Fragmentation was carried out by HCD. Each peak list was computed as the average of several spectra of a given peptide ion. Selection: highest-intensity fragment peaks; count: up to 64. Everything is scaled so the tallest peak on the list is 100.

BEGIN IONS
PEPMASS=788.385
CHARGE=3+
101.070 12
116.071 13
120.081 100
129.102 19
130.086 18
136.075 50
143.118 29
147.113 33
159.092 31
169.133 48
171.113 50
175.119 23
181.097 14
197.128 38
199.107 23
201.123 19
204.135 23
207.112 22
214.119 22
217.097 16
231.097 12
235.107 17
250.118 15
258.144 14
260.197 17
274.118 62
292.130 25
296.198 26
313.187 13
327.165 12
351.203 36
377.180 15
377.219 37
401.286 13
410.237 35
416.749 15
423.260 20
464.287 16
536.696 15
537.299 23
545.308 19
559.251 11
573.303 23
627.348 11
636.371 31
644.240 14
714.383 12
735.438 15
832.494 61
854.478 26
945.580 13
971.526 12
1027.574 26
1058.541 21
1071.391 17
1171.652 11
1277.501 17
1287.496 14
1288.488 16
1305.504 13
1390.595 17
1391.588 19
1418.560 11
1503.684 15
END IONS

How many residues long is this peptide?
20 residues in total.

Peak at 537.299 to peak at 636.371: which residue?
Difference 99.072, in line with valine (V) (residue mass 99.068).

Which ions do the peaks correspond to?
120.081,immonium F
129.102,y(1)-H2O
130.086,y(1)-NH3
136.075,immonium Y
147.113,y(1)
171.113,a(2)
181.097,b(2)-H2O
199.107,b(2)
260.197,y(2)
296.198,int. PVV
313.187,int. VVN
377.180,int. VNY
410.237,int. PVVN
416.749,y(7)²⁺
423.260,y(3)
537.299,y(4)
573.303,int. PVVNY
636.371,y(5)
735.438,y(6)
832.494,y(7)
945.580,y(8)
1071.391,b(9)
1277.501,a(11)
1287.496,b(11)-H2O
1288.488,b(11)-H2O iso1
1305.504,b(11)
1418.560,b(12)

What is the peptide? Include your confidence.
1. PTEGEYNEEFSLLPVVNYLK, carrying a sodium ion in place of a proton (+21.982 Da) at an undetermined site (0.99)

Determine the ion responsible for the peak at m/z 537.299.
It is y(4) at m/z 537.299: the last 4 residues (NYLK), charge 1+.

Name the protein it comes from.
Phosphoglycerate kinase (pgk, P0A799), residues 63 to 82.

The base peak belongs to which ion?
At m/z 120.081 the ion is immonium F, which denotes the immonium ion of phenylalanine.

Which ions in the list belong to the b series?
b2, b9, b11 and b12.